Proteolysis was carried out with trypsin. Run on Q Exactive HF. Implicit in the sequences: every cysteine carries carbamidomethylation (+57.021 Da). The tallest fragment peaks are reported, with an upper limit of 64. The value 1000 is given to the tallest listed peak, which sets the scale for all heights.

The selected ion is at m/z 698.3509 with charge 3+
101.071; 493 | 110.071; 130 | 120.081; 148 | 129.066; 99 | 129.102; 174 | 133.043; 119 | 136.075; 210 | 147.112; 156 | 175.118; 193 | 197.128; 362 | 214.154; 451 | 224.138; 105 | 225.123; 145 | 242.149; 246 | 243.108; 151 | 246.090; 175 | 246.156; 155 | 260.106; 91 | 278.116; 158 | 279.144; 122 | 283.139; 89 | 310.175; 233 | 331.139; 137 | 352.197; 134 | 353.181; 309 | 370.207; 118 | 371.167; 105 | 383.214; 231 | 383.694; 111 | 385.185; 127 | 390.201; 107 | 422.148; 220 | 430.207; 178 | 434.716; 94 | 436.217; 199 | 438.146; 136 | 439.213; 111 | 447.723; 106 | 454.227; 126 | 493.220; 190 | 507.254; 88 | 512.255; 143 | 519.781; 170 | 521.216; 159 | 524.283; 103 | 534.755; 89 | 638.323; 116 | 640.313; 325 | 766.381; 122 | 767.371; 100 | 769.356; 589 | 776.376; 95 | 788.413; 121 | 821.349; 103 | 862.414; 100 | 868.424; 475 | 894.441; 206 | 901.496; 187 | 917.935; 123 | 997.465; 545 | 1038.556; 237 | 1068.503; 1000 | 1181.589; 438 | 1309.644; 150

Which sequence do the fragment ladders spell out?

At charge 3+, a precursor m/z of 698.3509 gives a neutral mass of 2092.031 Da.

y series, reading in from the C-terminus, initial value water plus a proton (19.018):
y1 175.118: +156.100 = R
y2 246.156: +71.038 = A
y3 383.214: +137.058 = H
y4 512.255: +129.041 = E
y5 640.313: +128.058 = Q
y6 769.356: +129.043 = E
y7 868.424: +99.068 = V
y8 997.465: +129.041 = E
y9 1068.503: +71.038 = A
y10 1181.589: +113.086 = L/I
y11 1309.644: +128.055 = Q
From the last y ion to the whole peptide (MH+): 783.39 = a stretch of undetermined residues

b series, read from the N-terminus, beginning at a proton (1.007):
b2 242.149: +241.142 = possibly L/I + Q
b3 370.207: +128.058 = Q

Given the precursor mass, the b ion at 370.207 and the y ion at 1309.644 break bonds that are 414.19 apart: a stretch of undetermined residues

Reading, N- to C-terminus: <241.142>Q<414.19>QLAEVEQEHAR (unresolved stretches are given as masses). I and L are not distinguished.

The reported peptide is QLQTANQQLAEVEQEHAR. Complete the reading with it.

Gap 241.142 -> QL (241.143)
Gap 414.19 -> TANQ (414.186)
Calculated mass 2092.030 Da; observed 2092.031 Da.

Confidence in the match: confident, 99%
Peak identities: 101.071 -> a1, 110.071 -> immonium H, 175.118 -> y1, 214.154 -> a2, 224.138 -> b2-H2O, 225.123 -> b2-NH3, 242.149 -> b2, 243.108 -> int. NQ, 246.156 -> y2, 352.197 -> b3-H2O, 353.181 -> b3-NH3, 370.207 -> b3, 371.167 -> int. NQQ, 383.214 -> y3, 385.185 -> y6^2, 434.716 -> y7^2, 454.227 -> b4-NH3, 512.255 -> y4, 524.283 -> b5-H2O, 534.755 -> y9^2, 638.323 -> b6-H2O, 640.313 -> y5, 766.381 -> b7-H2O, 767.371 -> b7-NH3, 769.356 -> y6, 776.376 -> y13^2, 862.414 -> y15^2, 868.424 -> y7, 894.441 -> b8-H2O, 917.935 -> y16-NH3^2, 997.465 -> y8, 1068.503 -> y9, 1181.589 -> y10, 1309.644 -> y11